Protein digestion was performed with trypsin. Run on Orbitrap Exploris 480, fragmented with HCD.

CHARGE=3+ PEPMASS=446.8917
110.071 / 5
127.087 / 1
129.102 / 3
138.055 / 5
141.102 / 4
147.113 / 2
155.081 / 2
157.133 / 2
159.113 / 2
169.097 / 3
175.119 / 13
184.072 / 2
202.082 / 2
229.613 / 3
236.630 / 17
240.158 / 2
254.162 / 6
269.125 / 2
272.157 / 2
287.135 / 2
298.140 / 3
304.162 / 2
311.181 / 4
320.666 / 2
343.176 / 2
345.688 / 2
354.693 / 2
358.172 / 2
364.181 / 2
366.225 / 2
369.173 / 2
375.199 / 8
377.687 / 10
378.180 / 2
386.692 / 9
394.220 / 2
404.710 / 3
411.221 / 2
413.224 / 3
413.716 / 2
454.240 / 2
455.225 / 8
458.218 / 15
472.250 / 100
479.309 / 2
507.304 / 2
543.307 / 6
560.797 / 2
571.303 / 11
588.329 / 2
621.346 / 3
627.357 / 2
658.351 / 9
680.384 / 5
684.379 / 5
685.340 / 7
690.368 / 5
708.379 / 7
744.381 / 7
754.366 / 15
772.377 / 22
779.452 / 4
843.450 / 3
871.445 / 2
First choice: AM[Oxidation]AIDHGPQNIR, fairly high
Calculated mass: 1337.6510 Da
Precursor error: +1.7 ppm
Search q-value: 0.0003
Observed mass: 1337.653 Da
Residues whose order the peaks leave open: A1-M2, A3-D5, P8-I11
Matched peaks:
- immonium H, 110.071
- b2-64, 155.081
- y1, 175.119
- y7^2+, 411.221
- y10^2+, 560.797
- y5, 627.357
- y6, 684.379